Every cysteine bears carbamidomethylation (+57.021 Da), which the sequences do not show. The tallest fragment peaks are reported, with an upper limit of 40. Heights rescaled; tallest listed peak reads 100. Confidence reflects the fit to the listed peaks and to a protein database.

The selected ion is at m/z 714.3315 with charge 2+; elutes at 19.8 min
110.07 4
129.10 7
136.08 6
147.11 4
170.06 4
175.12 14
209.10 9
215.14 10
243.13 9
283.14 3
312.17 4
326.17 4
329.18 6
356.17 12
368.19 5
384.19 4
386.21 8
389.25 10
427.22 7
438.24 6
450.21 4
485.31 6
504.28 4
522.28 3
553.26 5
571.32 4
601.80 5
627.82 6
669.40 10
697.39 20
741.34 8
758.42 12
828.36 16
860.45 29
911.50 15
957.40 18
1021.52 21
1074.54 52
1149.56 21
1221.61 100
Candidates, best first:
1) IEIDESSTDSFGK, probability 0.99
Modified residues: none; Formula: C60H94N14O26; Calculated mass: 1426.6464 Da; Share of listed intensity explained: 17%; Bond coverage: 7 of 12; Source protein: Uncharacterized protein (PPAR00522_LOCUS760, A0A7S0YDF8); Location: 71-83; Residues the ladder does not order: I1-E2, I3-D4, S7-T8, S10-G12
Fragment annotation: 129.10 (y1-H2O), 147.11 (y1), 215.14 (a2), 243.13 (b2), 438.24 (y4), 553.26 (y5), 741.34 (y7), 828.36 (y8), 957.40 (y9)

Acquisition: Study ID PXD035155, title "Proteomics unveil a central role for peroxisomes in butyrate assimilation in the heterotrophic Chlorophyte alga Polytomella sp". Sample organism: Polytomella sp. SAG 198.80. Recorded for this sample: strain: SAG 198.80; material: cells; medium: HAP medium with acetate (1 gC/L); time: exponential growth phase. Digestion of the proteins employed trypsin. Run on Q Exactive HF.